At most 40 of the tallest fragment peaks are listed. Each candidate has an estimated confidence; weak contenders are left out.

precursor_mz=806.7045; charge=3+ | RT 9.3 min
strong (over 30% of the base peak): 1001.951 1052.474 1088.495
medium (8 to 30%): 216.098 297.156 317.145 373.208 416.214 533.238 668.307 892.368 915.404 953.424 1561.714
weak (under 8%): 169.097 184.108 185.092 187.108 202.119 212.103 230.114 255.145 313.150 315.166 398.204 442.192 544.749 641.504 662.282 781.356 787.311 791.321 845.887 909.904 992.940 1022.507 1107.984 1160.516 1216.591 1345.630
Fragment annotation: 169.097 (b2-H2O); 185.092 (internal-PS); 187.108 (b2); 202.119 (internal-QT-CO); 212.103 (internal-QT-H2O); 216.098 (internal-SQ); 230.114 (internal-QT); 297.156 (b3-H2O); 313.150 (internal-PSQ); 315.166 (b3); 317.145 (internal-SQT); 373.208 (y3); 398.204 (b4-H2O); 416.214 (b4); 442.192 (internal-PSQE); 533.238 (y4); 544.749 (y9^2); 662.282 (y5); 781.356 (y13^2); 791.321 (y6); 845.887 (y14^2); 892.368 (y7); 909.904 (y15^2); 953.424 (y16^2); 992.940 (y17-H2O^2); 1001.951 (y17^2); 1052.474 (y18^2); 1088.495 (y9); 1107.984 (y19-NH3^2); 1216.591 (y10); 1345.630 (y11); 1561.714 (y13)
Leading candidate: VSQTPSQESEEKPVTEEC(cam)PEK
Conf.: 0.99
Molecular formula: C99H160N26O42S
Matched intensity: 89%
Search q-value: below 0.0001
Protein match: Syntaxin-18 (STX18, A0A8C0SR93)
Location: 187-207
Species: Canis lupus
Observed mass: 2417.092 Da
Order not shown by the fragments: V1-S2, S9-E10, P13-V14, P19-K21

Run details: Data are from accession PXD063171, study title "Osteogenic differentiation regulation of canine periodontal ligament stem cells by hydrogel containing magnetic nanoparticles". Taxonomy: Canis lupus lupus. The study tests whether an injectable silk fibroin hydrogel containing magnetic nanohydroxyapatite and/or osteogenic growth peptide promotes osteogenic differentiation of canine periodontal ligament stem cells. Proteomics of cells cultured with the different hydrogel formulations was used to identify the signalling pathways involved. Experimental condition: material: periodontal ligament stem cells. The enzyme used for digestion was trypsin. Spectra from Q Exactive.